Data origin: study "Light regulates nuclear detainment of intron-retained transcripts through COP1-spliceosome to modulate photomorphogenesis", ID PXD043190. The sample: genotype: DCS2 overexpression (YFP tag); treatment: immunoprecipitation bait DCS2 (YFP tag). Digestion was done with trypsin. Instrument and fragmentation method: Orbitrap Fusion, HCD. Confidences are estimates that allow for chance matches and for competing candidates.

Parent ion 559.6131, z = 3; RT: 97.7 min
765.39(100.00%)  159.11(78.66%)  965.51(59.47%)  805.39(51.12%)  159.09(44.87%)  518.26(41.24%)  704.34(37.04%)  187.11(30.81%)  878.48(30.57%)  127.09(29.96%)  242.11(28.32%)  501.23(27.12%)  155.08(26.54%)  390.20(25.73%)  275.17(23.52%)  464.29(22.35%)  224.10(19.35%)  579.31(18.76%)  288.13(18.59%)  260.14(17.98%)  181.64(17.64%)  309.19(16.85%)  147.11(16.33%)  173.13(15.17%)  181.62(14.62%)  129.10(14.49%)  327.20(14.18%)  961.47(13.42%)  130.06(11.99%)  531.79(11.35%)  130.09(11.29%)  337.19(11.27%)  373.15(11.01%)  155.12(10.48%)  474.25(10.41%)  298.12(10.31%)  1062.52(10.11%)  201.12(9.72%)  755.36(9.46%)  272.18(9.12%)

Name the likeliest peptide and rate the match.
SVEWLTGVTWQDAGK - near certain, 99%

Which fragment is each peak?
y1-H2O+ 129.10; y1-NH3+ 130.09; y1+ 147.11; immonium W 159.09; a2+ 159.11; int. VT-CO 173.13; b2+ 187.11; int. VT 201.12; int. TW-CO 260.14; y3+ 275.17; int. TW 288.13; y4+ 390.20; y5-NH3+ 501.23; y5+ 518.26; y6+ 704.34; b7-H2O+ 755.36; y7+ 805.39; y9+ 961.47; y10+ 1062.52